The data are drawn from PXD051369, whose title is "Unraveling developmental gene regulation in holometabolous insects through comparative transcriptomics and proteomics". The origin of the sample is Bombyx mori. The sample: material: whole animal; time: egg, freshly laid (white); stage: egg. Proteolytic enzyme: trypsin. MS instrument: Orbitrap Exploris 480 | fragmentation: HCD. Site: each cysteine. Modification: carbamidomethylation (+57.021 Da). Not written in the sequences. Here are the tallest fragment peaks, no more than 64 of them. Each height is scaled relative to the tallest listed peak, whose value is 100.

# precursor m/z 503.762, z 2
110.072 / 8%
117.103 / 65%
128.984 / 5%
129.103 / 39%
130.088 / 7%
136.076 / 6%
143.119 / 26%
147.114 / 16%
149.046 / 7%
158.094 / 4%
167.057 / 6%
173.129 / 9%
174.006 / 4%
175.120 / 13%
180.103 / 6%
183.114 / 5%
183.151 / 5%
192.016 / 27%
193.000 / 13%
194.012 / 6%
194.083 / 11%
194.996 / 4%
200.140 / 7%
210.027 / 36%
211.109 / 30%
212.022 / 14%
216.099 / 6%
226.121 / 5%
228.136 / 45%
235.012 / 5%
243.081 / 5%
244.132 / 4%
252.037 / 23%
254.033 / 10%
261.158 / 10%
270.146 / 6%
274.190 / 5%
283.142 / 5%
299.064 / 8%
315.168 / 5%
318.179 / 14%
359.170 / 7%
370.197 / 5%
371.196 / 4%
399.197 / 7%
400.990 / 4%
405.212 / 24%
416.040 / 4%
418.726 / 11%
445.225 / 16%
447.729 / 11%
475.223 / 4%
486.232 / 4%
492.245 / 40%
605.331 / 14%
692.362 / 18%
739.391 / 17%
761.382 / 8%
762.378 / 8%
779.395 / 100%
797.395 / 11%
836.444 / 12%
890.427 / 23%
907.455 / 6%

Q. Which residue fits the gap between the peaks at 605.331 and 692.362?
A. The interval measures 87.031 and matches serine (S), residue mass 87.032.

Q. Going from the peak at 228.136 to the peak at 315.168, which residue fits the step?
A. The gap comes to 87.032. The residue that fits is serine (S), residue mass 87.032.

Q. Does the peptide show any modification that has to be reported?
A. No modifications to list.

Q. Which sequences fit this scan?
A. VQSSLSSGNK
Match confidence: very likely, 90%

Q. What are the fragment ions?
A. y8 = 779.395; b2 = 228.136; y5 = 492.245; y1-H2O = 129.103; b2-NH3 = 211.109; y4 = 405.212; y9-NH3 = 890.427; y7 = 692.362; y9-H2O++ = 445.225; y1 = 147.114; y3 = 318.179; y6 = 605.331; y2 = 261.158; y8-H2O = 761.382; y1-NH3 = 130.088; a2 = 200.140; y9 = 907.455; int QS = 216.099; b3 = 315.168; y5-NH3 = 475.223; y2-NH3 = 244.132

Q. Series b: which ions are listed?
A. b2 and b3.

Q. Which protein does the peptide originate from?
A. Ubiquitin carboxyl-terminal hydrolase (A0A8R2R0M3), residues 384 to 393 (other genes whose proteins hold it: 1).

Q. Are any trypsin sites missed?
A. It has none.

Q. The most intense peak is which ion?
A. At m/z 779.395: y8, corresponding to the last 8 residues (SSLSSGNK), charge 1+.